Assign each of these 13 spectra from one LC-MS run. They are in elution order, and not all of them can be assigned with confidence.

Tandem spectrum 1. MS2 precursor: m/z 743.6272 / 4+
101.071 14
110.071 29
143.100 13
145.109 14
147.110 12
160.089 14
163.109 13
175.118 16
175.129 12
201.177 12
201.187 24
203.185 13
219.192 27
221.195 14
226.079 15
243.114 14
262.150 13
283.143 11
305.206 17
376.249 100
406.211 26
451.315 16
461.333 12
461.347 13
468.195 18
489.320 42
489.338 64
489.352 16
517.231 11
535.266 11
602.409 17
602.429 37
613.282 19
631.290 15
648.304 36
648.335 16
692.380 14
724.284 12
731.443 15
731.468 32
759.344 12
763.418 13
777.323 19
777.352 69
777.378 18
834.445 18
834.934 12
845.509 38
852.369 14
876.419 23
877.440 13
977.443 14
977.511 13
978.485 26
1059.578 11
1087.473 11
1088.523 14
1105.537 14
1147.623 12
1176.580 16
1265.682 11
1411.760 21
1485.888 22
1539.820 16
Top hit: [iTRAQ8plex]-ALLENVN[Deamidated]SHQQQQAQTVENQGSSR [85%]; else [iTRAQ8plex]-ALLENVNSHQ[Deamidated]QQQAQTVENQGSSR [5%]
These differ only in where the modification sits.
Modified residues: an iTRAQ 8-plex tag on the N-terminus and deamidation on N7 | Formula: C114[13C]7H199N40[15N]O46 | Error: +3.3 ppm | Residues whose order the peaks leave open: V6-N7, S8-Q10, Q15-T16, N19-Q20, G21-S22
Peak identities, assuming the first:
  376.249 b1
  777.352 y7
  489.338 b2
  845.509 b5
  648.304 y6
  731.468 b4
  110.071 immonium H
  406.211 y4
  876.419 y8
  1411.760 b10
  834.445 b12++
  602.409 b3
  175.118 y1
  1539.820 b11
  1176.580 y11
  631.290 y6-NH3
  1088.523 y10-NH3
  101.071 immonium Q
  1105.537 y10
  262.150 y2
  461.333 a2
  759.344 y7-H2O
  1265.682 b9-H2O
  1059.578 b7
  517.231 y5-NH3

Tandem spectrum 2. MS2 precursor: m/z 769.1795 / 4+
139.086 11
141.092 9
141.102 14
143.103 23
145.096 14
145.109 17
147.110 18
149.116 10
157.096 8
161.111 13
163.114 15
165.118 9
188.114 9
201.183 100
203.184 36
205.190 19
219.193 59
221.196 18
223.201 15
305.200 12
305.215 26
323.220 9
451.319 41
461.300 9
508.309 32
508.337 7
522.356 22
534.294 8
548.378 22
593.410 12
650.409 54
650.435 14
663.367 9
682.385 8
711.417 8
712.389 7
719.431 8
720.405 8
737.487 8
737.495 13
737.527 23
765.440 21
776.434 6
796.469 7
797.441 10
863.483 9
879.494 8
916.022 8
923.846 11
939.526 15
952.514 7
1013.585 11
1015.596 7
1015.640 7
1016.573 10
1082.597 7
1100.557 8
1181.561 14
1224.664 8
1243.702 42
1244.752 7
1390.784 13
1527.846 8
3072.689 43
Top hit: [iTRAQ8plex]-K[iTRAQ8plex]YDLN[Deamidated]FK[iTRAQ8plex]EENNN[Deamidated]GAAK[iTRAQ8plex] [90%]
Modified residues: an iTRAQ 8-plex tag on the N-terminus, an iTRAQ 8-plex tag on K1, deamidation on N5, an iTRAQ 8-plex tag on K7, deamidation on N12 and an iTRAQ 8-plex tag on K16 | Formula: C108[13C]28H217N33[15N]4O42 | Error: +2.8 ppm | Residues whose order the peaks leave open: Y2-D3, L4-N5, K7-N10, G13-A14
Peak identities:
  650.409 y4
  1243.702 b5
  451.319 y1
  508.309 b3++
  305.215 intact tag
  737.527 b1
  522.356 y2
  765.440 y5
  1390.784 b6
  879.494 y6
  1015.596 b3

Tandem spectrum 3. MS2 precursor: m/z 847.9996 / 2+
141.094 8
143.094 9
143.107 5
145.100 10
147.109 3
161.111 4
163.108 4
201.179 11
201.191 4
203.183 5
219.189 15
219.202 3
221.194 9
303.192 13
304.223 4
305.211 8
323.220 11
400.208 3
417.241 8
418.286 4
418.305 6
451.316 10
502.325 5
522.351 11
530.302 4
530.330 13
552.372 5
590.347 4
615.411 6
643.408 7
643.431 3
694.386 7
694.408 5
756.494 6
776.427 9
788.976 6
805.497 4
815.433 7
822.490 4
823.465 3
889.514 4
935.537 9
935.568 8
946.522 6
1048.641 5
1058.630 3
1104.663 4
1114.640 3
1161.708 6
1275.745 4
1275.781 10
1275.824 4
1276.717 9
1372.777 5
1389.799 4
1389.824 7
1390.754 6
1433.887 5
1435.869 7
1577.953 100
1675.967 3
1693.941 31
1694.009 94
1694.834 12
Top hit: [iTRAQ8plex]-IGDGEIGPVTK[iTRAQ8plex] with an M+1 precursor [70%]
Peak identities:
  1694.009 precursor
  451.316 y1
  776.427 b5
  1276.717 y10
  946.522 b7
  418.305 b1
  552.372 y2
  1104.663 y8
  889.514 b6
  805.497 y5
  590.347 b3

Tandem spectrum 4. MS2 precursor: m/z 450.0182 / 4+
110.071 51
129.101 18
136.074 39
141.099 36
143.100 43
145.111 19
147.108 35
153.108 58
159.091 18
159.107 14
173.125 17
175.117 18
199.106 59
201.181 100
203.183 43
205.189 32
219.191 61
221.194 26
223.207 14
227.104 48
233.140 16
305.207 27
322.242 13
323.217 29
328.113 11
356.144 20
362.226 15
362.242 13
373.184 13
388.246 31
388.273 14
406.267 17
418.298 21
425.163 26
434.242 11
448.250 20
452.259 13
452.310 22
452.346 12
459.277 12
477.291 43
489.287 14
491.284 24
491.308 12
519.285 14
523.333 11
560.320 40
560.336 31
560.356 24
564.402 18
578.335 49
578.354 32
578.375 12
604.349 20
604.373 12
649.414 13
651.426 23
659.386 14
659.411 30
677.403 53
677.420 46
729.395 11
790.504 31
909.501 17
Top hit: [iTRAQ8plex]-TATVIPEESLK[iTRAQ8plex] with an M+1 precursor [90%]
Modified residues: an iTRAQ 8-plex tag on the N-terminus and an iTRAQ 8-plex tag on K11 | Formula: C66[13C]14H138N18[15N]2O25 | Residues whose order the peaks leave open: L10-K11
Peak identities:
  677.420 b4
  477.291 b2
  578.354 b3
  560.336 y7++
  790.504 b5
  659.411 b4-H2O
  651.426 y3
  564.402 y2
  406.267 b1
  909.501 y5

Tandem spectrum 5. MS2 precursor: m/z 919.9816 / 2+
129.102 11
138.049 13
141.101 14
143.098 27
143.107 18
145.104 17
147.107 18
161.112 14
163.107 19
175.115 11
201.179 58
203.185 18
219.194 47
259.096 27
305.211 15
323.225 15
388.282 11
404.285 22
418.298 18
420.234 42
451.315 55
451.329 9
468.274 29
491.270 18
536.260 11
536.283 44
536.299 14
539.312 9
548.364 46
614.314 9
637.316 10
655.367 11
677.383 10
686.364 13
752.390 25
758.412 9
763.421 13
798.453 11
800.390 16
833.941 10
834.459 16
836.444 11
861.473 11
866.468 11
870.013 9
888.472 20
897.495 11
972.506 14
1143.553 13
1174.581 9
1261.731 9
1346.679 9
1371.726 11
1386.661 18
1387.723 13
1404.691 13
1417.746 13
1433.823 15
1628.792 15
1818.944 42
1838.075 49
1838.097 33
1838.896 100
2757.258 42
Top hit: [iTRAQ8plex]-DAFNLYDQDK[iTRAQ8plex] with an M+2 precursor [98%]
Modified residues: an iTRAQ 8-plex tag on the N-terminus and an iTRAQ 8-plex tag on K10 | Formula: C68[13C]14H125N19[15N]2O26 | Residues whose order the peaks leave open: F3-N4, Y6-D7, Q8-D9
Peak identities:
  451.315 y1
  420.234 b1
  752.390 b4
  491.270 b2
  1386.661 b9
  305.211 intact tag
  972.506 y5
  1417.746 y9
  1143.553 b7
  677.383 y3-NH3
  1346.679 y8

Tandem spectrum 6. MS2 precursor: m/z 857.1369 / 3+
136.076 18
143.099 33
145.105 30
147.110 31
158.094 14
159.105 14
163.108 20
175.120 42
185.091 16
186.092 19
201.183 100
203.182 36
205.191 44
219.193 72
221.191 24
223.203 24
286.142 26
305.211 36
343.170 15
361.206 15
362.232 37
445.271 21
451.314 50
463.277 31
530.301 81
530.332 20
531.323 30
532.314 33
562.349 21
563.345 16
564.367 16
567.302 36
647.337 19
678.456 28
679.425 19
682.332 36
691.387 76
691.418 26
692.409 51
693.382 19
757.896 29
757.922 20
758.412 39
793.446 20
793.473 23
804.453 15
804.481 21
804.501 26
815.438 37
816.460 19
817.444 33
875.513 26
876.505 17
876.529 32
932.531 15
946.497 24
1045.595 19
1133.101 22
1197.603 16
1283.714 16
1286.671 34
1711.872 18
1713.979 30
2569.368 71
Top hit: [iTRAQ8plex]-FDDK[iTRAQ8plex]GDLDVYNN[Deamidated]LK[iTRAQ8plex] [90%]
Modified residues: an iTRAQ 8-plex tag on the N-terminus, an iTRAQ 8-plex tag on K4, deamidation on N12 and an iTRAQ 8-plex tag on K14 | Formula: C94[13C]21H181N26[15N]3O36 | Error: +1.9 ppm | Residues whose order the peaks leave open: F1-D2, K4-D6, L7-D8, V9-Y10, N12-L13
Peak identities:
  691.387 b7-H2O++
  2569.368 precursor
  451.314 y1
  305.211 intact tag
  567.302 b2
  682.332 b3
  1286.671 b6
  757.896 b8++
  793.473 y4
  679.425 y3
  136.076 immonium Y
  1283.714 y8

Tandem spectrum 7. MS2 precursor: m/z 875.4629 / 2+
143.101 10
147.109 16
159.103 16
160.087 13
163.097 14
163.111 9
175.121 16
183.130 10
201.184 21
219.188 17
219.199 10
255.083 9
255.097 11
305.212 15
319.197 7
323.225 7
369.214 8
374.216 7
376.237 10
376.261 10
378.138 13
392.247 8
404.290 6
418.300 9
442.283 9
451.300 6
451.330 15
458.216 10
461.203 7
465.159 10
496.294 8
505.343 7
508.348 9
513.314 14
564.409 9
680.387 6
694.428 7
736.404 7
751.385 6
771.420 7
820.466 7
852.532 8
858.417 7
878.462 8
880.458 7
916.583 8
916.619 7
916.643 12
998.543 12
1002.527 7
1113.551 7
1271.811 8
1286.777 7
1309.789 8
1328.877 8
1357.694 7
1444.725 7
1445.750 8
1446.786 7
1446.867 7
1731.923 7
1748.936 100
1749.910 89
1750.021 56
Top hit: [iTRAQ8plex]-SLMDQVEEPLQR with an M+1 precursor [65%]
Peak identities:
  1748.936 precursor
  175.121 y1
  305.212 intact tag
  513.314 y4
  998.543 y8
  392.247 b1
  496.294 y4-NH3
  1357.694 y11
  1113.551 y9
  751.385 b4

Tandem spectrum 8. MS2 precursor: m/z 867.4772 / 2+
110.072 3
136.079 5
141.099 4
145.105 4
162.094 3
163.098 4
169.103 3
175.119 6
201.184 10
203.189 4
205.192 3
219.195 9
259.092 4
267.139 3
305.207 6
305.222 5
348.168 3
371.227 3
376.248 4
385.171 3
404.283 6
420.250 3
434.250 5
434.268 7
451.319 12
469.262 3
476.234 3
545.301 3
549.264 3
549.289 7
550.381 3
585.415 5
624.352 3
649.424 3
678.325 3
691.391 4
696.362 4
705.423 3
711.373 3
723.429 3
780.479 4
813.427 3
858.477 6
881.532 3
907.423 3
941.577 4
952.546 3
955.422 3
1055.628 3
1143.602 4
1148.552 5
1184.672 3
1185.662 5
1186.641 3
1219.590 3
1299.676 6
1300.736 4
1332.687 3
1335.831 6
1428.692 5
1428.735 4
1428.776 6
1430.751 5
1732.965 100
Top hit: [iTRAQ8plex]-EDENNLEALLLR with an M+1 precursor [85%]
Modified residues: an iTRAQ 8-plex tag on the N-terminus | Formula: C67[13C]7H125N20[15N]O26 | Residues whose order the peaks leave open: N5-E7
Peak identities:
  549.289 b2
  175.119 y1
  858.477 precursor-NH3++
  1299.676 y11
  585.415 y5
  434.250 b1
  1148.552 b7
  1428.735 b10-NH3
  941.577 y8
  678.325 b3
  1219.590 b8
  1055.628 y9
  1184.672 y10
  1332.687 b9

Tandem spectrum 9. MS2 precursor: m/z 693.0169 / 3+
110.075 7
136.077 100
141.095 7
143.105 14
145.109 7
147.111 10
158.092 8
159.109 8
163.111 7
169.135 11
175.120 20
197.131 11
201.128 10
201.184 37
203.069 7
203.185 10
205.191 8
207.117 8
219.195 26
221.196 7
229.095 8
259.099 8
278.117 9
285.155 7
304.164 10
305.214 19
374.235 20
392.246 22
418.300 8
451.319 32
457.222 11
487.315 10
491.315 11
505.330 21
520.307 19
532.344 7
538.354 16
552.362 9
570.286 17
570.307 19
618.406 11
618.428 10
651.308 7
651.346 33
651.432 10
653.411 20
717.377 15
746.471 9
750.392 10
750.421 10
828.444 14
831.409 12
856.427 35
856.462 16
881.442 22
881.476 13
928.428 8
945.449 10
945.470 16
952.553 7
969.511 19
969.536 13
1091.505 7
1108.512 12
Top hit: [iTRAQ8plex]-SVSDYLYNNFLN[Ammonia-loss]GQR [45%]; else [iTRAQ8plex]-SVSDYLYNNFLNGQ[Ammonia-loss]R [25%]
These differ only in where the modification sits.
Peak identities, assuming the first:
  136.077 immonium Y
  856.427 b5
  392.246 b1
  175.120 y1
  305.214 intact tag
  570.307 y5
  969.511 b6
  717.377 y6
  828.444 a5
  831.409 y7
  1108.512 y9
  457.222 y4
  491.315 b2
  945.449 y8
  158.092 y1-NH3
  928.428 y8-NH3
  1091.505 y9-NH3

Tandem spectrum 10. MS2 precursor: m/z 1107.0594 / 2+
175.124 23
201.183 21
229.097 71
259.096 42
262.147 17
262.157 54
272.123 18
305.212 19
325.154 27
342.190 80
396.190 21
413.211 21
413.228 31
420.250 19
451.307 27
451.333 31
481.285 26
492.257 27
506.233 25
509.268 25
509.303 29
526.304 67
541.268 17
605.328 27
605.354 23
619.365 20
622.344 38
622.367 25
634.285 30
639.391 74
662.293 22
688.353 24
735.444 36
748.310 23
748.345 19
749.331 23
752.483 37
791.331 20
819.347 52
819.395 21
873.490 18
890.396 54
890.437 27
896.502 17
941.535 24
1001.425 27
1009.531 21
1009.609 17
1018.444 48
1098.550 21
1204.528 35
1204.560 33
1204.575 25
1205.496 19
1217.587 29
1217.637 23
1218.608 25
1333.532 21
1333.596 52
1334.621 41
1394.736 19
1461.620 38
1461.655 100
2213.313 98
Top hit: NNLALLLQEWQAANQEDSR [99%]
Modified residues: none | Formula: C94H149N29O33 | Error: +7.7 ppm | Residues whose order the peaks leave open: L3-A4, Q15-D17, S18-R19
Peak identities:
  639.391 b6
  229.097 b2
  526.304 b5
  890.396 y8
  1333.596 y11
  819.347 y7
  1018.444 y9
  1461.620 y12
  735.444 b7-NH3
  1204.528 y10
  634.285 y5
  325.154 b3-NH3
  1001.425 y9-NH3
  622.367 b6-NH3
  509.268 b5-NH3
  748.310 y6
  396.190 b4-NH3
  1098.550 precursor-NH3++
  413.211 b4
  1394.736 b12
  262.147 y2

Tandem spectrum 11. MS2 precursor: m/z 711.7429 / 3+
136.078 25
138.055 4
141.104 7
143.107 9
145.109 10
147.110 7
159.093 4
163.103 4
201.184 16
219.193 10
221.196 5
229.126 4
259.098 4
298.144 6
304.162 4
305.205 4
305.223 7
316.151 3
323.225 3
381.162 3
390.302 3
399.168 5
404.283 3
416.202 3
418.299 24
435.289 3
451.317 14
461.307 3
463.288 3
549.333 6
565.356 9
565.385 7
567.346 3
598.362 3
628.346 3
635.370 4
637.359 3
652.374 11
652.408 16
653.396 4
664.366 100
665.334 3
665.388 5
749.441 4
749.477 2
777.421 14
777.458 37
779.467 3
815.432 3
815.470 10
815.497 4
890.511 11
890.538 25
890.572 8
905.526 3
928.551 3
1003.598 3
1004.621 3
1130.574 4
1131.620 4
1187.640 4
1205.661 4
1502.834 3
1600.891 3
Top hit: [iTRAQ8plex]-LMDILIN[Deamidated]SLYSNK[iTRAQ8plex] [80%]; else [iTRAQ8plex]-LMDILINSLYSNK[iTRAQ8plex] with an M+1 precursor [10%]
A deamidated peptide is hard to tell from a heavier isotope of the unmodified one.
Peak identities, assuming the first:
  664.366 b3
  777.458 b4
  890.538 b5
  136.078 immonium Y
  418.299 b1
  451.317 y1
  815.470 y4
  565.356 y2
  549.333 b2
  1205.661 b8
  635.370 y3-NH3
  928.551 y5
  390.302 a1
  316.151 int(IN[Deamidated]S)
  1003.598 b6

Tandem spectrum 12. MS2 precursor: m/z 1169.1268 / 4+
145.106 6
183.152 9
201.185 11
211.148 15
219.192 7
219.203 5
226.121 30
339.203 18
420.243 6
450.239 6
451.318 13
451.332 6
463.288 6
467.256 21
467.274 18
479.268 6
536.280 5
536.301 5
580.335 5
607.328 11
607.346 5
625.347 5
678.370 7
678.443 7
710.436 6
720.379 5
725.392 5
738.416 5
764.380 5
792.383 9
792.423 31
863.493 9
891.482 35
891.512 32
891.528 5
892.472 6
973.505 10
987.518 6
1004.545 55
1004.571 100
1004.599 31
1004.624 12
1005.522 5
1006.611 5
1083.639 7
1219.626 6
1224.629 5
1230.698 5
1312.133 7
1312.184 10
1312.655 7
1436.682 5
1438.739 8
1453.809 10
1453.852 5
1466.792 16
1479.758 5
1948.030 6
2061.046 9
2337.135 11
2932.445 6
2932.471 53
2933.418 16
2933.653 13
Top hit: [iTRAQ8plex]-SASQNVIPQLQSALPLVGQTEFN[Deamidated]TFEDVRDLYEGGIK[iTRAQ8plex] [60%]; else [iTRAQ8plex]-SASQNVIPQLQSALPLVGQTEFNTFEDVRDLYEGGIK[iTRAQ8plex] with an M+1 precursor [20%]
A deamidated peptide is hard to tell from a heavier isotope of the unmodified one.
Peak identities, assuming the first:
  1004.571 b7
  2932.471 y23
  891.482 b6
  792.423 b5
  339.203 int(IPQ)
  451.318 y1
  2337.135 y17
  1453.809 b11-NH3
  973.505 y14++
  863.493 a6
  2061.046 y15
  678.370 b4
  678.443 y4
  1312.133 y20++
  1083.639 y7
  1219.626 y18++
  463.288 b2
  1453.852 y10

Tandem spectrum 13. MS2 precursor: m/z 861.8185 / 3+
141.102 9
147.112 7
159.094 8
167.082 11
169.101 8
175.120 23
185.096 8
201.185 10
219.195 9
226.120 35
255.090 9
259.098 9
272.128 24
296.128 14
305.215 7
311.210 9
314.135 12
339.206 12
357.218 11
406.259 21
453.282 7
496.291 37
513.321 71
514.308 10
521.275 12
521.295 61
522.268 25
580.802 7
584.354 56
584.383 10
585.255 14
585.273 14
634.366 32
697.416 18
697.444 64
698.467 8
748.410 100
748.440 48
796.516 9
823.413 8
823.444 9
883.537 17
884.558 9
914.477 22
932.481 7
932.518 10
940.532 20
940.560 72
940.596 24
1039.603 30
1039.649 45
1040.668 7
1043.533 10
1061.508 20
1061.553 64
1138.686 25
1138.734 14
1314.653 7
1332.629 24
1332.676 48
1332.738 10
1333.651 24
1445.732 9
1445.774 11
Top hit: [iTRAQ8plex]-TN[Deamidated]LNPSEVGDIVVGSVLAPGALR [98%]
Modified residues: an iTRAQ 8-plex tag on the N-terminus and deamidation on N2 | Formula: C106[13C]7H191N30[15N]O37 | Error: +4.4 ppm | Residues whose order the peaks leave open: P5-S6, V8-D10, P19-L22
Peak identities:
  748.410 b4
  940.560 y10
  513.321 y5
  697.444 y7
  1061.553 b7
  521.295 b2
  584.354 y6
  1332.676 b10
  496.291 y5-NH3
  226.120 int(APG)
  634.366 b3
  1138.686 y12
  175.120 y1
  914.477 b6-H2O
  406.259 b1
  883.537 y9
  585.255 int(PSEVGD)
  296.128 int(PSE-H2O)
  339.206 int(LAPG)
  314.135 int(PSE)
  1043.533 b7-H2O
  796.516 y8
  1445.732 b11
  1314.653 b10-H2O
  932.481 b6
  305.215 intact tag

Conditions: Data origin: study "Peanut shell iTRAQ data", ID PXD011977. The sample was sourced from Arachis hypogaea. Proteolytic enzyme: trypsin. The instrument was TripleTOF 5600.